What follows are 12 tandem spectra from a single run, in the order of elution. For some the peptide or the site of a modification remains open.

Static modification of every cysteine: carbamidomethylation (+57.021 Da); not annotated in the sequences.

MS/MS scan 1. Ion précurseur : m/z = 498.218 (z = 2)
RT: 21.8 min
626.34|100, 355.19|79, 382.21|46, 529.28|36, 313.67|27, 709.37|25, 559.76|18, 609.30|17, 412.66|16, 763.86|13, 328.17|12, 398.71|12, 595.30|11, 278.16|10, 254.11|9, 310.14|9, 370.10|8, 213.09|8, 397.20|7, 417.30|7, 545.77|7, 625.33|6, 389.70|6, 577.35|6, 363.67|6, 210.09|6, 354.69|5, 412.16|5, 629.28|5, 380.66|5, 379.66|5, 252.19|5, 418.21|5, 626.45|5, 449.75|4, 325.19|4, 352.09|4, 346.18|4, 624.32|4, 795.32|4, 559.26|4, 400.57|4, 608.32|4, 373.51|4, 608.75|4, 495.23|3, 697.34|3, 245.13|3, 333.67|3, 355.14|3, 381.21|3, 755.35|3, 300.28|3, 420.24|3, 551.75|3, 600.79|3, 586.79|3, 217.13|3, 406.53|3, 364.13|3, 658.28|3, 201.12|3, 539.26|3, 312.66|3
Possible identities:
1. TST[Phospho]PFGSGR[Label:13C(6)], 95%
Assigned peaks: {"y3 +SGR[Label:13C(6)]": 325.19, "y4 +G": 382.21, "y5 +F": 529.28, "y6 +P": 626.34, "y6++": 313.67, "b3 +TST[Phospho]": 370.10, "y6-H2O": 608.32, "y7-H3PO4": 709.37, "y7-H3PO4++": 355.19, "y8-H3PO4++": 398.71, "b3-H2O": 352.09, "int(PF-CO)": 217.13, "int(PF)": 245.13}

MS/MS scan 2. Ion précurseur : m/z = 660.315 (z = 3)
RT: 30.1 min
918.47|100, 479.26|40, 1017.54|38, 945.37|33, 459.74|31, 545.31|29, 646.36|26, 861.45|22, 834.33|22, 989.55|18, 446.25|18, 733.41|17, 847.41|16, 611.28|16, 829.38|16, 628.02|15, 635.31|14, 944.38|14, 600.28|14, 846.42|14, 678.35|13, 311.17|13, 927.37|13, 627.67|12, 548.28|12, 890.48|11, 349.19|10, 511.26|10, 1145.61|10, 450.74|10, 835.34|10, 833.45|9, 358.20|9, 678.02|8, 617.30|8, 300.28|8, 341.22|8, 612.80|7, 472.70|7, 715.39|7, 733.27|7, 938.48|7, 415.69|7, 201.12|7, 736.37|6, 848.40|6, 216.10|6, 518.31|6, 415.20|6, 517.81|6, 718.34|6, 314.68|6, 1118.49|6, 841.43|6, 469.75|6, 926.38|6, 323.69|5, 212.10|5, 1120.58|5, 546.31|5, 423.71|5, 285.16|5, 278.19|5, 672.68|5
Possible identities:
1. R[Label:13C(6)]GPEVTSQGVQTSS[Phospho]PACK[Label:2H(4)], 90%
2. R[Label:13C(6)]GPEVTSQGVQTS[Phospho]SPACK[Label:2H(4)], 5%
Assigned peaks, taking the likeliest candidate: {"y2 +CK[Label:2H(4)]": 311.17, "y4 +PA": 479.26, "y7 +TSS[Phospho]": 834.33, "y10 +GVQ": 1118.49, "b4": 446.25, "b5 +V": 545.31, "b6 +T": 646.36, "b6++": 323.69, "b8 +SQ": 861.45, "b9 +G": 918.47, "b9++": 459.74, "b10 +V": 1017.54, "b11 +Q": 1145.61, "y5-H3PO4": 548.28, "y6-H3PO4": 635.31, "y7-H3PO4": 736.37, "y8-H2O": 944.38, "y8-NH3": 945.37, "y8-H2O++": 472.70, "b6-H2O++": 314.68, "b7-H2O": 715.39, "b7-H2O++": 358.20, "b9-H2O++": 450.74, "a8": 833.45, "a9": 890.48, "a10": 989.55, "int(VT)": 201.12, "int(SQ)": 216.10, "int(QGV)": 285.16}

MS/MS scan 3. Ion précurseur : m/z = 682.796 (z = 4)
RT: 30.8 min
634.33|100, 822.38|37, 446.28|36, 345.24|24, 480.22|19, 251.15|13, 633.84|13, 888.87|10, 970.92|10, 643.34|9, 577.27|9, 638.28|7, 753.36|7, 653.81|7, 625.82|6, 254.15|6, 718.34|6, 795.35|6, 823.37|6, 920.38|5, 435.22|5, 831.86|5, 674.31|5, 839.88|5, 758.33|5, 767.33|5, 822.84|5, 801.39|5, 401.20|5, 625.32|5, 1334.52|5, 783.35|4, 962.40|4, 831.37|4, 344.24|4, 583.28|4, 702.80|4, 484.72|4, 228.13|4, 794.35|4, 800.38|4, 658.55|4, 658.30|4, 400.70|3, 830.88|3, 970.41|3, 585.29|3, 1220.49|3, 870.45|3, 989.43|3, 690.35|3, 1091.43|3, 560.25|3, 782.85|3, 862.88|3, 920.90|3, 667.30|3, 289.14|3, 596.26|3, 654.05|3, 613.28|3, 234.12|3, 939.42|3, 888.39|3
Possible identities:
1. LHDNPLTDENK[Label:2H(4)]EHEADTANM[Oxidation]S[Phospho]DK[Label:2H(4)], 80%
2. another sequence or form, 20%
Assigned peaks: {"b2 +LH": 251.15, "b4 +DN": 480.22, "b5 +P": 577.27, "b5++": 289.14, "b6 +L": 690.35, "b15+++": 583.28, "y5-H3PO4": 596.26, "y6-H3PO4": 667.30, "y15-H3PO4++": 862.88, "y17-H3PO4++": 970.92, "parent-H3PO4++++": 658.30, "parent-H3PO4++++ 13C": 658.55}

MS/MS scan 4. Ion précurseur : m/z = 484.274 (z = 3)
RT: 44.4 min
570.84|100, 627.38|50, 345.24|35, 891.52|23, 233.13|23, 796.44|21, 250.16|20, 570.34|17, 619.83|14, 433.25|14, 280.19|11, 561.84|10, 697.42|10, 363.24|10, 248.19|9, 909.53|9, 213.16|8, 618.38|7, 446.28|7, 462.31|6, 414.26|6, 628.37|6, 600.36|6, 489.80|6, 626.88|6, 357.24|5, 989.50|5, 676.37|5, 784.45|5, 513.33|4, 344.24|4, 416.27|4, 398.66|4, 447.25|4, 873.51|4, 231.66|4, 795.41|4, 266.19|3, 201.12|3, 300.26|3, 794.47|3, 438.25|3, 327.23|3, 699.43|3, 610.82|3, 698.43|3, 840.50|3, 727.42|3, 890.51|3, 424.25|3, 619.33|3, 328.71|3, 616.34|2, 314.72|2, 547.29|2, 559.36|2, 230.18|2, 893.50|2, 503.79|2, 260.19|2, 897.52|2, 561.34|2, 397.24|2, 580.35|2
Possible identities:
1. VISR[Label:13C(6)]PPPSVS[Phospho]PPK[Label:2H(4)], 99%
Assigned peaks: {"y2 +PK[Label:2H(4)]": 248.19, "y3 +P": 345.24, "y9": 989.50, "y11++ +SR[Label:13C(6)]": 619.83, "y12++ +I": 676.37, "b2 +VI": 213.16, "b4 +SR[Label:13C(6)]": 462.31, "b4++": 231.66, "b5 +P": 559.36, "b5++": 280.19, "b6++ +P": 328.71, "b8 +PS": 840.50, "y2-H2O": 230.18, "y3-H2O": 327.23, "y4-H3PO4": 414.26, "y5-H3PO4": 513.33, "y6-H3PO4": 600.36, "y7-H3PO4": 697.42, "y8-H3PO4": 794.47, "y9-H3PO4": 891.52, "y11-H3PO4++": 570.84, "y11-H2O++": 610.82, "y12-H3PO4++": 627.38, "int(IS)": 201.12, "int(SR[Label:13C(6)])": 250.16, "int(ISR[Label:13C(6)])": 363.24}

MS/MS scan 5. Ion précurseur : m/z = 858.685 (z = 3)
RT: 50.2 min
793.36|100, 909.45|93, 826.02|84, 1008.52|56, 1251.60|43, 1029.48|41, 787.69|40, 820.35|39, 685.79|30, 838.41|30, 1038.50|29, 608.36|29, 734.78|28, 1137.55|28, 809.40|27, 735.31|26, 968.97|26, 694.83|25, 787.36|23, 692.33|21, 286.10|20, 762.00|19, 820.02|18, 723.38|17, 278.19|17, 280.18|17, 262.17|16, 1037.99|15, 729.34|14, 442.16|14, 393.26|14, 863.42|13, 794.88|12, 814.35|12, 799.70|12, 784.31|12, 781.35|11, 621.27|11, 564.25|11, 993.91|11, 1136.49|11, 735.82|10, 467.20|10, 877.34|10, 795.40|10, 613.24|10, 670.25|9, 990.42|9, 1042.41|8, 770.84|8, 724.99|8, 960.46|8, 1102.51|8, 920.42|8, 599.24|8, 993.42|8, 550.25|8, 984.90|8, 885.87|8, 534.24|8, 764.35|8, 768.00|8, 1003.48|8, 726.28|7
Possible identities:
1. SS[Phospho]ESS[Phospho]PNHSLHNEVADDSQLEK[Label:2H(4)], 40%
2. SSES[Phospho]S[Phospho]PNHSLHNEVADDSQLEK[Label:2H(4)], 25%
3. S[Phospho]SESS[Phospho]PNHSLHNEVADDSQLEK[Label:2H(4)], 25%
Assigned peaks, taking the likeliest candidate: {"y2 +EK[Label:2H(4)]": 280.18, "y3 +L": 393.26, "y5 +SQ": 608.36, "y6 +D": 723.38, "y7 +D": 838.41, "y8 +A": 909.45, "y9 +V": 1008.52, "y10 +E": 1137.55, "y11 +N": 1251.60, "y12++ +H": 694.83, "y15++ +HSL": 863.42, "y17++ +PN": 968.97, "y2-H2O": 262.17, "y17-NH3++": 960.46, "y18-H3PO4++": 1003.48, "b3-H3PO4": 286.10, "b11-H3PO4++": 613.24, "b12-H3PO4++": 670.25, "b13-H3PO4++": 734.78, "b14-H3PO4++": 784.31, "b16-H3PO4++": 877.34, "b19-H3PO4++": 1042.41, "parent-H3PO4+++": 826.02}

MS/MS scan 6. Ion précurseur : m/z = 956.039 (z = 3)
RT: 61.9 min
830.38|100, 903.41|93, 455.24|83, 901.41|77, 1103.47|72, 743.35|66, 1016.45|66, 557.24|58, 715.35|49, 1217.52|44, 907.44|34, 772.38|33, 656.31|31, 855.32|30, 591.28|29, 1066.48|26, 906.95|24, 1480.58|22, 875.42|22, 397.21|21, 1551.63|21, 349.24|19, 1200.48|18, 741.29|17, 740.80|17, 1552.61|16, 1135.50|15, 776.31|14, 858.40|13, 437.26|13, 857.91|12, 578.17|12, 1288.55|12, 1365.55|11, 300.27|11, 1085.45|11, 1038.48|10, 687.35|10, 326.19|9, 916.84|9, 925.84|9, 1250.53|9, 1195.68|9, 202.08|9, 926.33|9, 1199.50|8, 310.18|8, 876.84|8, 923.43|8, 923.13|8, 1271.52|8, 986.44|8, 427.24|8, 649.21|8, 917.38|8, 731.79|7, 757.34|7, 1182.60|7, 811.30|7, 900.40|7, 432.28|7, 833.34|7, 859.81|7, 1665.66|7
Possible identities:
1. R[Label:13C(6)]YEPYGMYS[Phospho]DDDANSDASSVCSER[Label:13C(6)], 99%
Assigned peaks: {"y2 +ER[Label:13C(6)]": 310.18, "y3 +S": 397.21, "y4 +C": 557.24, "y5 +V": 656.31, "y6 +S": 743.35, "y7 +S": 830.38, "y8 +A": 901.41, "y9 +D": 1016.45, "y10 +S": 1103.47, "y11 +N": 1217.52, "y12 +A": 1288.55, "b2 +R[Label:13C(6)]Y": 326.19, "b3 +E": 455.24, "b5 +PY": 715.35, "b6 +G": 772.38, "b7 +M": 903.41, "b8 +Y": 1066.48, "b15++": 925.84, "y11-H2O": 1199.50, "y11-NH3": 1200.48, "y12-NH3": 1271.52, "b9-H3PO4": 1135.50, "b10-H3PO4": 1250.53, "b11-H3PO4": 1365.55, "b12-H3PO4": 1480.58, "b13-H3PO4++": 776.31, "b14-H3PO4": 1665.66, "b14-H3PO4++": 833.34, "b15-H3PO4++": 876.84, "a3": 427.24, "a5": 687.35, "a7": 875.42, "a8": 1038.48, "int(NS)": 202.08}

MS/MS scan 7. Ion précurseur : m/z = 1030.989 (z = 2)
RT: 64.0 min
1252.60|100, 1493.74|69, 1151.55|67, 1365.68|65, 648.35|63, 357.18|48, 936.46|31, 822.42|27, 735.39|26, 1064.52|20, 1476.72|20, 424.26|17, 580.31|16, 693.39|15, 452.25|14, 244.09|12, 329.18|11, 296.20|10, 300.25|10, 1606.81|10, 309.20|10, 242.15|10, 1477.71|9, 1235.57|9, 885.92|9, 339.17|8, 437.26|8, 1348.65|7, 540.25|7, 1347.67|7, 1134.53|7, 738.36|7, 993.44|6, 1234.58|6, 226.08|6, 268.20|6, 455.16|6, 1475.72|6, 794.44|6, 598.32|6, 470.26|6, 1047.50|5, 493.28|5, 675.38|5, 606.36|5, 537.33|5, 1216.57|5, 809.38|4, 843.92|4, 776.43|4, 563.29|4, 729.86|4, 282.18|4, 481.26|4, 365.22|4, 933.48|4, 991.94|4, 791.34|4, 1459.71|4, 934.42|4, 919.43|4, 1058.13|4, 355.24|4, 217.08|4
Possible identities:
1. SSS[Phospho]LIQLTSQNSSPNQQR[Label:13C(6)], 65%
2. SS[Phospho]SLIQLTSQNSSPNQQR[Label:13C(6)], 20%
3. S[Phospho]SSLIQLTSQNSSPNQQR[Label:13C(6)], 15%
Assigned peaks, taking the likeliest candidate: {"y2 +QR[Label:13C(6)]": 309.20, "y3 +Q": 437.26, "y5 +PN": 648.35, "y6 +S": 735.39, "y7 +S": 822.42, "y8 +N": 936.46, "y9 +Q": 1064.52, "y10 +S": 1151.55, "y11 +T": 1252.60, "y12 +L": 1365.68, "y13 +Q": 1493.74, "b4": 455.16, "b7 +IQL": 809.38, "y8-NH3": 919.43, "y9-NH3": 1047.50, "y10-NH3": 1134.53, "y11-H2O": 1234.58, "y11-NH3": 1235.57, "y12-H2O": 1347.67, "y12-NH3": 1348.65, "y13-H2O": 1475.72, "y13-NH3": 1476.72, "y13-H2O++": 738.36, "b3-H3PO4": 244.09, "b4-H3PO4": 357.18, "b5-H3PO4": 470.26, "b6-H3PO4": 598.32, "int(IQ)": 242.15, "int(LIQ)": 355.24}

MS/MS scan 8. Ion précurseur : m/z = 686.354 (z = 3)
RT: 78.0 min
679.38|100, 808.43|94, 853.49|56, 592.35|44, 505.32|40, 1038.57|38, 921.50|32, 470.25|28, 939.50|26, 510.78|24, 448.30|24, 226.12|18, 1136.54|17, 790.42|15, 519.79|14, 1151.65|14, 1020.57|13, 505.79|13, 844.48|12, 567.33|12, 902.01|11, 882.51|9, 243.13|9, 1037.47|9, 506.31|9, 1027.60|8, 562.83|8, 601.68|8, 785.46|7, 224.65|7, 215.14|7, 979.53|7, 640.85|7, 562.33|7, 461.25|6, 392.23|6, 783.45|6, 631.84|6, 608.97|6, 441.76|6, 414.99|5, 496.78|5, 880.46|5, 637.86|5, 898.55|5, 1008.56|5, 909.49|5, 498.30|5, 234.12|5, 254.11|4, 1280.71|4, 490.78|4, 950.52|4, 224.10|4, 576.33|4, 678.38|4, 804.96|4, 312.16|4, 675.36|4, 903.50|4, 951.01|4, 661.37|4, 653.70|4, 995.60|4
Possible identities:
1. SS[Phospho]PPLR[Label:13C(6)]TPDVLESSGPAVR[Label:13C(6)], 60%
2. S[Phospho]SPPLR[Label:13C(6)]TPDVLESSGPAVR[Label:13C(6)], 40%
Assigned peaks, taking the likeliest candidate: {"y4": 448.30, "y4++": 224.65, "y5 +G": 505.32, "y6 +S": 592.35, "y7 +S": 679.38, "y8 +E": 808.43, "y9 +L": 921.50, "y10 +V": 1020.57, "y15++": 804.96, "y16++ +P": 853.49, "y17++ +P": 902.01, "y17+++": 601.68, "b9": 1037.47, "b10 +V": 1136.54, "y7-H2O": 661.37, "y8-H2O": 790.42, "y9-H2O": 903.50, "y16-H2O++": 844.48, "b3-H3PO4": 254.11, "b9-H3PO4": 939.50, "b9-H3PO4++": 470.25, "b10-H3PO4": 1038.57, "b10-H3PO4++": 519.79, "b11-H3PO4": 1151.65, "b11-H3PO4++": 576.33, "b12-H3PO4++": 640.85, "parent-H3PO4+++": 653.70, "int(LE-CO)": 215.14, "int(GPA)": 226.12, "int(LE)": 243.13, "int(PDV)": 312.16}

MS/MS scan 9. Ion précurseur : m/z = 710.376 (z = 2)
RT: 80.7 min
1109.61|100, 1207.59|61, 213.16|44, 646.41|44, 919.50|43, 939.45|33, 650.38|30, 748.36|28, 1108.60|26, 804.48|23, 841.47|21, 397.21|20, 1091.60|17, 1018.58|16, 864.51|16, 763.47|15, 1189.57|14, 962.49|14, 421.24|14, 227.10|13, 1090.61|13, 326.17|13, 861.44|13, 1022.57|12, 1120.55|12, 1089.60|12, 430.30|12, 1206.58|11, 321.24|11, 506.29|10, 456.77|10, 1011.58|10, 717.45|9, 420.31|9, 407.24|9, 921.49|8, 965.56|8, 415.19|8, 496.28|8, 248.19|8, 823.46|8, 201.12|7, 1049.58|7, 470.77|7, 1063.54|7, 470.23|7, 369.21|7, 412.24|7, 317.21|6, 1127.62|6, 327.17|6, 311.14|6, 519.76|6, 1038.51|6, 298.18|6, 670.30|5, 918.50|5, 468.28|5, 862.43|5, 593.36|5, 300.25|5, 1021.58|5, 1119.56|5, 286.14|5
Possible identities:
1. VISGTTLGYLS[Phospho]PK[Label:2H(4)], 99%
Assigned peaks: {"y2 +PK[Label:2H(4)]": 248.19, "y3 +S[Phospho]": 415.19, "y6 +GYL": 748.36, "y7 +L": 861.44, "y8 +T": 962.49, "y9 +T": 1063.54, "y10 +G": 1120.55, "y11 +S": 1207.59, "b2 +VI": 213.16, "y3-H3PO4": 317.21, "y4-H3PO4": 430.30, "y5-H3PO4": 593.36, "y6-H3PO4": 650.38, "y7-H3PO4": 763.47, "y8-H3PO4": 864.51, "y9-H3PO4": 965.56, "y11-H3PO4": 1109.61, "y11-H2O": 1189.57, "int(IS)": 201.12}

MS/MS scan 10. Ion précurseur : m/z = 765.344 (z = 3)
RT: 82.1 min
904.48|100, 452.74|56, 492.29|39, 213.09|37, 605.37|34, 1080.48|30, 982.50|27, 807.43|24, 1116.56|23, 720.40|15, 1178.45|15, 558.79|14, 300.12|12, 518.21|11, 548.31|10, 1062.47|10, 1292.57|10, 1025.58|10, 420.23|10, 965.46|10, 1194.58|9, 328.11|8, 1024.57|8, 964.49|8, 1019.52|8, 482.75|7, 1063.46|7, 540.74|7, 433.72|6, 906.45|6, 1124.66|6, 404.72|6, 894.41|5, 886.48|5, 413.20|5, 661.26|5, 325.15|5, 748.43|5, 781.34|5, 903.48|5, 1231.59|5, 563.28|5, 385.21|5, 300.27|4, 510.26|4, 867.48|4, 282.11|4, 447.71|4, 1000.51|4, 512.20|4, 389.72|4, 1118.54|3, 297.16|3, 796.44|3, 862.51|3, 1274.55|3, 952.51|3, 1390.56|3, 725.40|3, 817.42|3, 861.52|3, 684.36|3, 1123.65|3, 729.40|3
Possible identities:
1. SS[Phospho]TR[Label:13C(6)]PPS[Phospho]IADPDPSDLPVDR[Label:13C(6)], 45%
2. S[Phospho]STR[Label:13C(6)]PPS[Phospho]IADPDPSDLPVDR[Label:13C(6)], 35%
3. SST[Phospho]R[Label:13C(6)]PPS[Phospho]IADPDPSDLPVDR[Label:13C(6)], 15%
Assigned peaks, taking the likeliest candidate: {"y4": 492.29, "y5 +L": 605.37, "y6 +D": 720.40, "y7 +S": 807.43, "y8 +P": 904.48, "y8++": 452.74, "y9 +D": 1019.52, "y9++": 510.26, "y10 +P": 1116.56, "y10++": 558.79, "y11 +D": 1231.59, "b4": 518.21, "b10": 1178.45, "y8-H2O": 886.48, "b4-H3PO4": 420.23, "b7-H3PO4": 781.34, "b8-H3PO4": 894.41, "b8-H3PO4++": 447.71, "b9-H3PO4": 965.46, "b10-H3PO4": 1080.48, "b10-H3PO4++": 540.74, "b12-H3PO4": 1292.57, "int(DP)": 213.09, "int(DPS-H2O)": 282.11, "int(DPS)": 300.12, "int(DPD)": 328.11, "int(PSDL)": 413.20, "int(PDPSD)": 512.20, "int(PPS[Phospho]IAD)": 661.26}

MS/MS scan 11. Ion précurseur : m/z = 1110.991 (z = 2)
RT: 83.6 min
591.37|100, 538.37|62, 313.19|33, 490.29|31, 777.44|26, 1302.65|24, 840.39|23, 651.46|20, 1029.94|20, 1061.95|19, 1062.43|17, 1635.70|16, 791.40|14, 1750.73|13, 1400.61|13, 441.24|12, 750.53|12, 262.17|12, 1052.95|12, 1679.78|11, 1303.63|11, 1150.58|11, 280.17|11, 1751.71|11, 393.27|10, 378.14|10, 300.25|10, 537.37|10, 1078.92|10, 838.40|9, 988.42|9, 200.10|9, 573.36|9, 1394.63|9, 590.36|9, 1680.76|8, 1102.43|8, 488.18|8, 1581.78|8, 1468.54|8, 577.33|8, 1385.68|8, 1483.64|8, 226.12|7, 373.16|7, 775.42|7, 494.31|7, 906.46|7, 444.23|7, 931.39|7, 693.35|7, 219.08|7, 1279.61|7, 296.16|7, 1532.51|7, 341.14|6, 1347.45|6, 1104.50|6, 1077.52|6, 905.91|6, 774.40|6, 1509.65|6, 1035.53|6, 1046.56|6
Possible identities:
1. QALMPVT[Phospho]PQAS[Phospho]VCTSPGQGK[Label:2H(4)], 85%
2. another sequence or form, 15%
Assigned peaks: {"y5": 490.29, "y6 +S": 577.33, "y8 +CT": 838.40, "y13": 1400.61, "b2 +QA": 200.10, "b3 +L": 313.19, "b4 +M": 444.23, "y11-H3PO4": 1077.52, "y13-H3PO4": 1302.65, "y16-H3PO4": 1679.78, "y16-H3PO4++": 840.39, "y17-H3PO4++": 905.91, "b3-NH3": 296.16, "int(PVT[Phospho])": 378.14}

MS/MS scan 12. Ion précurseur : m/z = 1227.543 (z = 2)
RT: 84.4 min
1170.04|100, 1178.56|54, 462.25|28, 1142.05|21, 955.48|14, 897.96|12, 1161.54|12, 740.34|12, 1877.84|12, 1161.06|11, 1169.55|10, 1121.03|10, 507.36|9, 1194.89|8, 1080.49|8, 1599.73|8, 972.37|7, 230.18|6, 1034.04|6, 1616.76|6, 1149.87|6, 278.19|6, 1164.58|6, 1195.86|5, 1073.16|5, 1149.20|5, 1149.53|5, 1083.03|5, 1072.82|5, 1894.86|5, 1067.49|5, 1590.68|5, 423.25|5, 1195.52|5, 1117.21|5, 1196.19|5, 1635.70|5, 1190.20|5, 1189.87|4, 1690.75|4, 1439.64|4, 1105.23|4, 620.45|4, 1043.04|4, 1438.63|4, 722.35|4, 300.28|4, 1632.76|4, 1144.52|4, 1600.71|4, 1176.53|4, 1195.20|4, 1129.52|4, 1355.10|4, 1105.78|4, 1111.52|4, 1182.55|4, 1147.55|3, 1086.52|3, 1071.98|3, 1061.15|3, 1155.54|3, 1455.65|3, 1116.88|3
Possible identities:
1. DS[Phospho]FDDR[Label:13C(6)]GPSLNPVLDYDHGSR[Label:13C(6)], 90%
Assigned peaks: {"y4": 462.25, "y6 +YD": 740.34, "y10": 1164.58, "y16++": 897.96, "y17++ +D": 955.48, "y19++ +FD": 1086.52, "y20++ +S[Phospho]": 1170.04, "b14": 1599.73, "b16 +DY": 1877.84, "y10-NH3": 1147.55, "y20-H3PO4++": 1121.03, "y20-NH3++": 1161.54, "b15-H3PO4": 1616.76, "b17-H3PO4": 1894.86, "parent-H3PO4++": 1178.56}

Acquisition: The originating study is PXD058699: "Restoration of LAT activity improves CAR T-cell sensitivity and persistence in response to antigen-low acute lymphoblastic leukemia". This one is from Homo sapiens. Conditions of this sample: strain: Jurkat (CD22BBz CAR clone) co-incubated with NALM6; material: cells; time: 15 min co-incubation; extract: phosphopeptides (TiO2 and Fe-NTA enrichment); fraction: high pH fraction 5. Proteins were subjected to digestion with trypsin. MS/MS on Q Exactive HF-X, fragmentation by HCD.